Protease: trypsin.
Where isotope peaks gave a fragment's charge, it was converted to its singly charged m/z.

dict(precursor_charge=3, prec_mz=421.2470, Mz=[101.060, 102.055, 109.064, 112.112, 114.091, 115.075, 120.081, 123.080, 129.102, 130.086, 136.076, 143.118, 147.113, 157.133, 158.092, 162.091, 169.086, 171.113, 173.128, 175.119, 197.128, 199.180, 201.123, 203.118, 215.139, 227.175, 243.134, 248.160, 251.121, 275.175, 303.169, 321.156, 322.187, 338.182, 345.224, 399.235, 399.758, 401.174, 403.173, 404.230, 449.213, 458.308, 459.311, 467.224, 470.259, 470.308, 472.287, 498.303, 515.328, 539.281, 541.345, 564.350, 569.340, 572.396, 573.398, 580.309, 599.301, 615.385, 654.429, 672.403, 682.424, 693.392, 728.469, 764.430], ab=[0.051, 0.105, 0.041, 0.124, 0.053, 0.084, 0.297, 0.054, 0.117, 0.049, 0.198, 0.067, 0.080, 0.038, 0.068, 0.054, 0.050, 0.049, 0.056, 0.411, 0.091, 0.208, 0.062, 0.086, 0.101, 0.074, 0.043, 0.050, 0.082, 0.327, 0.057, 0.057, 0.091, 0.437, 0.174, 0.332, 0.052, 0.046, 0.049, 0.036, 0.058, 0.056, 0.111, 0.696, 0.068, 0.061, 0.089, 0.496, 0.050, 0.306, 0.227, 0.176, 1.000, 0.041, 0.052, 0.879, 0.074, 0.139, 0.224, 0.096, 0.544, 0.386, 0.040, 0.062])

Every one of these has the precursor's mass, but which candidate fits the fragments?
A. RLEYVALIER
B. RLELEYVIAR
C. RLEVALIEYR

C - RLEVALIEYR. Count the b and y ions that match: 2 for A, 3 for B and 10 for C.

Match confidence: near certain
Explained peaks: 175.12: y1, 338.18: y2, 467.22: y3, 580.31: y4, 693.39: y5, 764.43: y6, 399.24: b3, 498.30: b4, 569.34: b5, 682.42: b6, 158.09: y1-NH3, 321.16: y2-NH3, 449.21: y3-H2O, 470.31: a4, 541.35: a5, 654.43: a6, 143.12: internal-VA-CO, 171.11: internal-VA, 199.18: internal-LI-CO, 215.14: internal-LE-CO, 227.18: internal-LI, 243.13: internal-LE, 102.06: Imm-E, 136.08: Imm-Y